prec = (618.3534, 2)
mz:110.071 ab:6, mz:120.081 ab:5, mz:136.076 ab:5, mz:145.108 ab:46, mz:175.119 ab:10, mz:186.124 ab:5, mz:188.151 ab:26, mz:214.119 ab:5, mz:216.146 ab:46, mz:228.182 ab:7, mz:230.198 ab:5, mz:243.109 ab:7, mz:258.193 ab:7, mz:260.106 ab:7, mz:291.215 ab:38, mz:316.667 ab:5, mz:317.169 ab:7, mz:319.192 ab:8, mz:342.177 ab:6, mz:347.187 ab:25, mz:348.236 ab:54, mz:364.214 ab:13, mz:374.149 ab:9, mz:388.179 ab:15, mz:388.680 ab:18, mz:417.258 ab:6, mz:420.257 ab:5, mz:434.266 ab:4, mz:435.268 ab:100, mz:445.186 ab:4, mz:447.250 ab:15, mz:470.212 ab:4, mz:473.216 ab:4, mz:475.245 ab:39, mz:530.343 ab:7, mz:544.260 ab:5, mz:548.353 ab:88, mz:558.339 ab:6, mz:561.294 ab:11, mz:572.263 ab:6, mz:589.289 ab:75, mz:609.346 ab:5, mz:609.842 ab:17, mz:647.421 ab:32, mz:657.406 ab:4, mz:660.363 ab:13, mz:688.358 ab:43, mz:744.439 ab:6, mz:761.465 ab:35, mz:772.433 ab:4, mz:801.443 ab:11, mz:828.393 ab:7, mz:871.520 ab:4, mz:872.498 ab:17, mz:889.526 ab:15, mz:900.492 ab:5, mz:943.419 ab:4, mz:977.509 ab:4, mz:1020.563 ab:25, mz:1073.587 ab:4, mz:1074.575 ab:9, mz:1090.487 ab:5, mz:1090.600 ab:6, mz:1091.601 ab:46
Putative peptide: [+144.1021]-AMQNVLSGK[+144.1021] [99%]
Modifications: an iTRAQ 4-plex tag on the N-terminus and an iTRAQ 4-plex tag on K9 | Backbone bonds with an ion: 8 of 8 | Species: Mus musculus
Peak identities: y3 at 435.27 | y4 at 548.35 | b4 at 589.29 | y2 at 348.24 | b1 at 216.15 | intact tag at 145.11 | b5 at 688.36 | b3 at 475.25 | y1 at 291.22 | y6 at 761.47 | y5 at 647.42 | a1 at 188.15 | y8 at 1020.56 | b2 at 347.19 | p-NH3^2+ at 609.84 | y7-NH3 at 872.50 | y7 at 889.53 | a3 at 447.25 | a5 at 660.36 | b6 at 801.44 | a4 at 561.29 | int(MQN) at 374.15 | a2 at 319.19 | int(QN) at 243.11 | y4-H2O at 530.34 | int(MQ) at 260.11 | int(QNV) at 342.18 | y3-H2O at 417.26 | y6-NH3 at 744.44 | b4-NH3 at 572.26 | p-H2O^2+ at 609.35 | int(NV) at 214.12 | int(NV-CO) at 186.12 | y7-H2O at 871.52 | int(MQNV) at 473.22

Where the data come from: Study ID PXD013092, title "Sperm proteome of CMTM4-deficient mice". The biological material was derived from Mus musculus. Experimental condition: material: sperm; itraq mix: Cmtm4 knockout and wild type. The enzyme used for digestion was trypsin. MS instrument: Q Exactive.